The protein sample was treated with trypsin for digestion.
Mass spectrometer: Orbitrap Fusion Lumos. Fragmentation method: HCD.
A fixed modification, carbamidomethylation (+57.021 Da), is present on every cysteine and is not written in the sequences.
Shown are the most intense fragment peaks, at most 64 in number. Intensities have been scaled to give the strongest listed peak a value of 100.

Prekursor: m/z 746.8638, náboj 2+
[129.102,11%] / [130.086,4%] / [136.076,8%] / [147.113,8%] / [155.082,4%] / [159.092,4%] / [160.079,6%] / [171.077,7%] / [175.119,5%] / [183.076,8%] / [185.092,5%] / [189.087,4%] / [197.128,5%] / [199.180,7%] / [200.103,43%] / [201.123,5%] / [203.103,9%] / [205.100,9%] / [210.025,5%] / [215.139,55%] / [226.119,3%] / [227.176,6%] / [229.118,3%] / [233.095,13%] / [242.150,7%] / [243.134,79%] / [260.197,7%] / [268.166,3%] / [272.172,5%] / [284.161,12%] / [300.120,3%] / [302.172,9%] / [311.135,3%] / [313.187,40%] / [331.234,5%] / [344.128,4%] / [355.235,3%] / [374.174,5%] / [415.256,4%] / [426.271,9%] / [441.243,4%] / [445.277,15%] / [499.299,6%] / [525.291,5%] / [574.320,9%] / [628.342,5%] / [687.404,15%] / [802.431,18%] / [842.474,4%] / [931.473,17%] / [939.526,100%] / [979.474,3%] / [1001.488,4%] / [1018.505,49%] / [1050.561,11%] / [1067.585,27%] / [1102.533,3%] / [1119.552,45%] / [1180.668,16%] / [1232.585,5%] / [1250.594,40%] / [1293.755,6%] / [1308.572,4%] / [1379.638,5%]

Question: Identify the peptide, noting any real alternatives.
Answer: LEMTSEDLENALK, confident

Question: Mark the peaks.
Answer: 129.102: y1-H2O; 130.086: y1-NH3; 147.113: y1; 171.077: int TS-H2O; 189.087: int TS; 201.123: int DL-CO; 205.100: int MT-CO; 215.139: a2; 229.118: int DL; 233.095: int MT; 243.134: b2; 260.197: y2; 331.234: y3; 374.174: b3; 445.277: y4; 574.320: y5; 687.404: y6; 802.431: y7; 931.473: y8; 1001.488: y9-NH3; 1018.505: y9; 1102.533: y10-NH3; 1119.552: y10; 1232.585: y11-H2O; 1250.594: y11; 1379.638: y12

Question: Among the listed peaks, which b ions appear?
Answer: b2 and b3.